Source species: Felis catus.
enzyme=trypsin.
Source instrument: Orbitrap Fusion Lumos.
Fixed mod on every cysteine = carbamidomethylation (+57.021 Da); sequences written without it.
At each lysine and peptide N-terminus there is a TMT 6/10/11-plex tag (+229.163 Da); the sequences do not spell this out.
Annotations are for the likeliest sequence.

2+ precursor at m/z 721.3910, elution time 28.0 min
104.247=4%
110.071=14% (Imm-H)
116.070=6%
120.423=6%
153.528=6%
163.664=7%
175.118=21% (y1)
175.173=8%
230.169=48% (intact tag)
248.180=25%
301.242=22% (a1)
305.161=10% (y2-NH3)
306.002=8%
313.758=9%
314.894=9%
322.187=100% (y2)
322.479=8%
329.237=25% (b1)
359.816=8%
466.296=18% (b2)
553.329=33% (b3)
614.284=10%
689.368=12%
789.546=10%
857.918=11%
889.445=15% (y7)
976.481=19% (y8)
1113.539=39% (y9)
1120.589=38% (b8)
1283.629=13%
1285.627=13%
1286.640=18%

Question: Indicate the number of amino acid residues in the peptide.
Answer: It has 10 residues.

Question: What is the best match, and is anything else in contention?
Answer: VHSPQQVDFR (firm)

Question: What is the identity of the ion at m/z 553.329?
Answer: The peak at m/z 553.329 is the ion b3, which here means the first 3 residues (VHS), charge 1+.

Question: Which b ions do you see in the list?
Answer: b1, b2, b3 and b8.

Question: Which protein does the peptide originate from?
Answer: Myosin light chain kinase, smooth muscle (MYLK, A0ABI7XV90), residues 977 to 986.

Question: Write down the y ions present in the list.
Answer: y1, y2, y7, y8 and y9.